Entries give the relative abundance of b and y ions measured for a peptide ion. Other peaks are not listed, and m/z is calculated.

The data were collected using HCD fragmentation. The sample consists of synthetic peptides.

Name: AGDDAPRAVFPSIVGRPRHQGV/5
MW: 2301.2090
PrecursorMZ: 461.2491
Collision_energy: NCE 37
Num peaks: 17
118.0863 16 y1
129.0659 24 b2
377.6776 11 b8++
440.2252 15 y4
453.7545 27 y8++
503.2887 64 y9++
559.8307 43 y10++
603.3467 97 y11++
625.0271 26 y17+++
648.7061 35 y18+++
651.8731 100 y12++
683.3107 9 b7
687.0485 22 y19+++
693.3791 20 y6
725.3907 20 y20+++
853.4163 14 b9
1000.4847 15 b10

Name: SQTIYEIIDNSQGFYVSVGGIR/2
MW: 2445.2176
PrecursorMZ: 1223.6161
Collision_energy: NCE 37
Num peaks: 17
175.1190 49 y1
216.0979 90 b2
317.1456 73 b3
402.2459 73 y4
430.2296 16 b4
501.3144 23 y5
588.3464 100 y6
687.4148 23 y7
722.3356 19 b6
850.4781 38 y8
1054.5680 55 y10
1182.6266 37 y11
1269.6586 49 y12
1383.7015 97 y13
1498.7285 75 y14
1611.8125 70 y15
1724.8966 25 y16

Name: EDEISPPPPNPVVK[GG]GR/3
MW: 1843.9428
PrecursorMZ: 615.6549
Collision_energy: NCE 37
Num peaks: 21
175.1190 8 y1
232.1404 6 y2
245.0768 29 b2
374.1194 29 b3
385.2376 11 y6++
442.2591 4 y7++
474.2783 13 y3
490.7854 15 y8++
539.3118 100 y9++
573.3467 44 y4
574.2355 8 b5
587.8382 34 y10++
636.3646 26 y11++
671.2883 9 b6
672.4152 13 y5
768.3410 4 b7
769.4679 95 y6
883.5108 17 y7
980.5636 74 y8
1077.6163 61 y9
1174.6691 34 y10

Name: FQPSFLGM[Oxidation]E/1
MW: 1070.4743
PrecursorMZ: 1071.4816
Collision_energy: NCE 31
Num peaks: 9
276.1343 35 b2
295.0958 15 y2
352.1173 21 y3
460.2191 4 b4
465.2014 22 y4
607.2875 4 b5
612.2698 15 y5
720.3715 7 b6
796.3546 100 y7

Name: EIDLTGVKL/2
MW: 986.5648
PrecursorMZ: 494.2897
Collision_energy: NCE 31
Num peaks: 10
132.1019 9 y1
243.1339 9 b2
260.1969 99 y2
358.1609 8 b3
359.2653 9 y3
416.2867 50 y4
517.3344 100 y5
630.4185 27 y6
745.4454 81 y7
858.5295 4 y8

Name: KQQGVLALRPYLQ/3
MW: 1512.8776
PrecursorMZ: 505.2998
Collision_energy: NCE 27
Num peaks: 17
147.0764 40 y1
257.1608 6 b2
260.1605 4 y2
363.2189 4 b7++
385.2194 2 b3
442.2408 4 b4
497.8115 17 b9++
520.2766 2 y4
541.3093 18 b5
546.3378 2 b10++
627.8695 60 b11++
654.3933 8 b6
676.3777 6 y5
684.4115 100 b12++
725.4304 4 b7
789.4617 7 y6
860.4988 10 y7

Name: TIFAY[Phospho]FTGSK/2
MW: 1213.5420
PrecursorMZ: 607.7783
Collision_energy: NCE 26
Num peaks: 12
147.1128 1 y1
215.1390 38 b2
291.1663 2 y3
362.2074 6 b3
392.2140 2 y4
433.2445 1 b4
500.7124 70 y8++
539.2824 4 y5
557.2545 2 y9++
782.3121 15 y6
853.3492 25 y7
1000.4176 100 y8